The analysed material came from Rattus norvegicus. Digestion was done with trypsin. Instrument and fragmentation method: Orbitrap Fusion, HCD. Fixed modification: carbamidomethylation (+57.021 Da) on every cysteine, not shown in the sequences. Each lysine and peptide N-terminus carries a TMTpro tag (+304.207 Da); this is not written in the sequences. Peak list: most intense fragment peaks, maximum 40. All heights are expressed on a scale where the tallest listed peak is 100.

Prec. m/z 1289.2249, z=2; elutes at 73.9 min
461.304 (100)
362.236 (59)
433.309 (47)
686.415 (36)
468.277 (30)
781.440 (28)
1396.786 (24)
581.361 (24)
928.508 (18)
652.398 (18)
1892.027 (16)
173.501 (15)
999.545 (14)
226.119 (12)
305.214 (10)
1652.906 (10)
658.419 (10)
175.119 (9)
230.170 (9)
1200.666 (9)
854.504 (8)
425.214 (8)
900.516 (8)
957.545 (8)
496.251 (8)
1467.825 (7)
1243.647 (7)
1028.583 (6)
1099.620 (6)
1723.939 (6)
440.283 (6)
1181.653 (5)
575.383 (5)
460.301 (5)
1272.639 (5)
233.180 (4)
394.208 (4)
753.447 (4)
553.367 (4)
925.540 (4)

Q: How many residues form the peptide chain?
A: It contains 26 residues.

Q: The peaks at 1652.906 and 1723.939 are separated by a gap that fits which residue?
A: Subtraction gives 71.033, which matches the residue mass of alanine (A) (71.037).

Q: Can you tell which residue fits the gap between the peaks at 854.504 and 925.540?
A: They sit 71.036 apart, and that matches alanine (A) (residue mass 71.037).

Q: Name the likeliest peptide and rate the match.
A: GVPQPAAGGAAPVTAAGGGANSLLLR
Estimated confidence: confident

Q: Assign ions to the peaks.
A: [(175.119, "y1+ +R"), (900.516, "y9+"), (957.545, "y10+ +G"), (1028.583, "y11+ +A"), (1099.620, "y12+ +A"), (1200.666, "y13+ +T"), (1396.786, "y15+ +PV"), (1467.825, "y16+ +A"), (1652.906, "y19+ +GGA"), (1723.939, "y20+ +A"), (1892.027, "y22+ +PA"), (362.236, "b1+ +G"), (461.304, "b2+ +V"), (686.415, "b4+ +PQ"), (854.504, "b6+ +PA"), (925.540, "b7+ +A"), (1181.653, "b11+"), (433.309, "a2+"), (658.419, "a4+"), (226.119, "int. PQ"), (394.208, "int. PQPA"), (425.214, "int. PAAGGA"), (305.214, "tag ion")]

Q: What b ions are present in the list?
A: b1, b2, b4, b6, b7 and b11.

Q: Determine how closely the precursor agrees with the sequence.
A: Compared with the calculated m/z (1289.2252), the error amounts to -0.3 ppm.